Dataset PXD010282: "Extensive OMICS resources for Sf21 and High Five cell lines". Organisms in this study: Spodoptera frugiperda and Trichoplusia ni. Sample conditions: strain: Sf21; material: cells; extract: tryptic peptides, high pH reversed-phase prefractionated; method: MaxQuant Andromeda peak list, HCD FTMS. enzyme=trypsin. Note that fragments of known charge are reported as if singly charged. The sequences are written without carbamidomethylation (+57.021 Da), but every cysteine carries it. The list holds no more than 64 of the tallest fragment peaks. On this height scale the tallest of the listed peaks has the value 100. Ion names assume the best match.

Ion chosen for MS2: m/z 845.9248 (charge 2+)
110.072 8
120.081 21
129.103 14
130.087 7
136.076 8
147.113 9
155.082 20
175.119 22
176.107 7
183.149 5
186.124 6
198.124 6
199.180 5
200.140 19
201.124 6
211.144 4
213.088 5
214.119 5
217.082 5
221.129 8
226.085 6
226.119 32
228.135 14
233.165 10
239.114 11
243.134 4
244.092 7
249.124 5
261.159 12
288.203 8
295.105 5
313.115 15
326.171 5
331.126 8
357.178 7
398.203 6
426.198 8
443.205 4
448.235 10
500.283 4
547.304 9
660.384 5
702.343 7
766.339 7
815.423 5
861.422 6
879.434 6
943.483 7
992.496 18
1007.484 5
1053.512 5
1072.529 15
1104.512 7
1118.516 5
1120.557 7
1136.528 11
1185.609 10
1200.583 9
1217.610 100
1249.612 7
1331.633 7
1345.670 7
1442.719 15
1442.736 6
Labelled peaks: 175.119 (y1 +R) | 288.203 (y2 +I) | 448.235 (y3 +C) | 547.304 (y4 +V) | 660.384 (y5 +L) | 992.496 (y7 +NW[Dioxidation]) | 1120.557 (y8 +Q) | 1217.610 (y9 +P) | 1345.670 (y11 +GA) | 1442.719 (y12 +P) | 249.124 (b2 +FT) | 861.422 (y6-NH3) | 1200.583 (y9-NH3) | 221.129 (a2) | 226.119 (int(PGA)) | 120.081 (imm. F)
Assignment: FTPGAPQNW[Dioxidation]LVCIR
ID confidence: 90%
Chemical formula: C76H115N21O21S
Precursor mass error: +3.2 ppm
Backbone bonds with an ion: 10 of 13
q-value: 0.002
Precursor neutral mass: 1689.835 Da